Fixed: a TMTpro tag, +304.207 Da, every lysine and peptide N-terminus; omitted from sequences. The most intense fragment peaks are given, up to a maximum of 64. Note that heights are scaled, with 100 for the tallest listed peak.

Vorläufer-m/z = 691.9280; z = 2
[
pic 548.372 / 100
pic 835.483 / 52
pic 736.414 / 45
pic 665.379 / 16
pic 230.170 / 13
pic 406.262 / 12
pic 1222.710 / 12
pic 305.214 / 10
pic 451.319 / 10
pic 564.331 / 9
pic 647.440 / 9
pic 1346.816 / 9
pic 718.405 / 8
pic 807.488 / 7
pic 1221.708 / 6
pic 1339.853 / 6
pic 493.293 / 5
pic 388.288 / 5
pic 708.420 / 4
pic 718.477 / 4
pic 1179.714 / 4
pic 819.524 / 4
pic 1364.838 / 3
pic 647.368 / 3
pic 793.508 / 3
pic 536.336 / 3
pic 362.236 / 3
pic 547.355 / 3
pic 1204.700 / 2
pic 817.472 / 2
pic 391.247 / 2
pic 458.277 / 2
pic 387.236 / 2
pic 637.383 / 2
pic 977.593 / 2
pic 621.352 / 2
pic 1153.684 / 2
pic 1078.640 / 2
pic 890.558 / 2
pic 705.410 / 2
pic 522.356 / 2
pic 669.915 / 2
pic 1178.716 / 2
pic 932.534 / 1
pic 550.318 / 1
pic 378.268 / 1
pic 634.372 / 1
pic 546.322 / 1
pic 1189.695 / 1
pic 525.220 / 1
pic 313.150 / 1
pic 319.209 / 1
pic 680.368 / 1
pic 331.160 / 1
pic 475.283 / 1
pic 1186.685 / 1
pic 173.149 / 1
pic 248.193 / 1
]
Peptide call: TSATAVPK
ID confidence: 99%
Modifications: only the fixed ones
Calculated mass: 1381.8426 Da
Bonds covered: 7 of 7
Species: Mus musculus
Fragment assignments:
  305.214 tag ion
  331.160 int SATA
  378.268 a1
  406.262 b1
  451.319 y1
  475.283 b2-18
  493.293 b2
  536.336 a3
  546.322 b3-18
  548.372 y2
  564.331 b3
  637.383 a4
  647.368 b4-18
  647.440 y3
  665.379 b4
  708.420 a5
  718.405 b5-18
  718.477 y4
  736.414 b5
  807.488 a6
  817.472 b6-18
  819.524 y5
  835.483 b6
  890.558 y6
  932.534 b7
  977.593 y7

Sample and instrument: Source organism: Mus musculus. For digestion, trypsin was used. The spectra were recorded on Orbitrap Fusion Lumos.